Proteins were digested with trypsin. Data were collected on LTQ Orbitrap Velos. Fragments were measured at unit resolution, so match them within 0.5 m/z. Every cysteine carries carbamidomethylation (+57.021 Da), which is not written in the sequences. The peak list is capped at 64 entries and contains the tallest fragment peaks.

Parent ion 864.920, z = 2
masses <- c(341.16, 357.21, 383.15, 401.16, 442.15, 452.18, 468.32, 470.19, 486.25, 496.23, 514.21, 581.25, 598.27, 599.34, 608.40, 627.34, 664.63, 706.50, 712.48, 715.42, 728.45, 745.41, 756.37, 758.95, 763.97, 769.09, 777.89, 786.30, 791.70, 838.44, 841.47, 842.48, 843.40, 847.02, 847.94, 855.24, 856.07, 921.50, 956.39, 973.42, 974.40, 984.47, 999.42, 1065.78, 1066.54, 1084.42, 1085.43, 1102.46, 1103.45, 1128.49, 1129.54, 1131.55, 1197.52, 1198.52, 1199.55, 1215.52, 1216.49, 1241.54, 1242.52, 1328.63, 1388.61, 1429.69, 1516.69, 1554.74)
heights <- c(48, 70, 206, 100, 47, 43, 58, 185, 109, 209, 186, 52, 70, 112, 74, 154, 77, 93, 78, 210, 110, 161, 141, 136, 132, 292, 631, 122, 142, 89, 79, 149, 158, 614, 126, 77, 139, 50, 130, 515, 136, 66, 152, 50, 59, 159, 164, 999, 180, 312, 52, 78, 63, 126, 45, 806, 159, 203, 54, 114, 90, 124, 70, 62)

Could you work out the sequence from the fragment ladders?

The 2+ precursor at m/z 864.920 corresponds to a neutral mass of 1727.825 Da.

Take water plus a proton (19.018) as the start and read the y series from the C-terminus:
y(n) 341.16: +322.14 = a gap of unknown composition
y(n) 470.19: +129.03 = E
y(n) 598.27: +128.08 = K/Q
y(n) 745.41: +147.14 = F
y(n) 973.42: +228.01 = possibly D + L/I, or E + V, or M + P, or N + N
y(n) 1102.46: +129.04 = E
y(n) 1215.52: +113.06 = L/I
y(n) 1328.63: +113.11 = L/I
y(n) 1429.69: +101.06 = T
y(n) 1516.69: +87.00 = S
From the last y ion to the whole peptide (MH+): 212.14 = possibly D + P, or L/I + V

The b-ion series, read from the N-terminus, with a start of 1.007 (one proton):
b(n) 401.16: +400.15 = a gap of unknown composition
b(n) 514.21: +113.05 = L/I
b(n) 627.34: +113.13 = L/I
b(n) 756.37: +129.03 = E
b(n) 984.47: +228.10 = possibly D + L/I, or E + V, or M + P, or N + N
b(n) 1131.55: +147.08 = F
b(n) 1388.61: +257.06 = possibly A + W, or C(+57.02) + P, or E + K/Q, or R + T
Last b ion to whole peptide (MH+, less water): 322.21 = a gap of unknown composition

Reading, N- to C-terminus: [212.14 Da]STLLE[228.10 Da]F(K/Q)E[322.14 Da] (unresolved stretches are given as masses). L is written for L/I.

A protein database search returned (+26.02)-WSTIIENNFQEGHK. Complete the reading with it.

- (+26.02)-W: calculated 212.095, observed 212.14
- NN: calculated 228.086, observed 228.10
- GHK: calculated 322.175, observed 322.14
The whole peptide comes to 1727.827 Da, against 1727.825 measured.

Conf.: fairly confident
Fragment assignments:
  341.16 y3
  470.19 y4
  598.27 y5
  745.41 y6
  973.42 y8
  1102.46 y9
  1215.52 y10
  608.40 y10(2+)
  1328.63 y11
  1429.69 y12
  715.42 y12(2+)
  1516.69 y13
  758.95 y13(2+)
  401.16 b3
  514.21 b4
  627.34 b5
  756.37 b6
  984.47 b8
  1131.55 b9
  1388.61 b11
  452.18 y4-18
  581.25 y5-17
  841.47 y7-18
  956.39 y8-17
  1084.42 y9-18
  1085.43 y9-17
  1197.52 y10-18
  1198.52 y10-17
  706.50 y12-18(2+)
  383.15 b3-18
  496.23 b4-18
  1241.54 b10-18
  486.25 a4
  599.34 a5
  728.45 a6
  1554.74 a13
  856.07 precursor-18(2+)
  974.40 y8+i
  1103.45 y9+i
  1199.55 y10-17+i
  1216.49 y10+i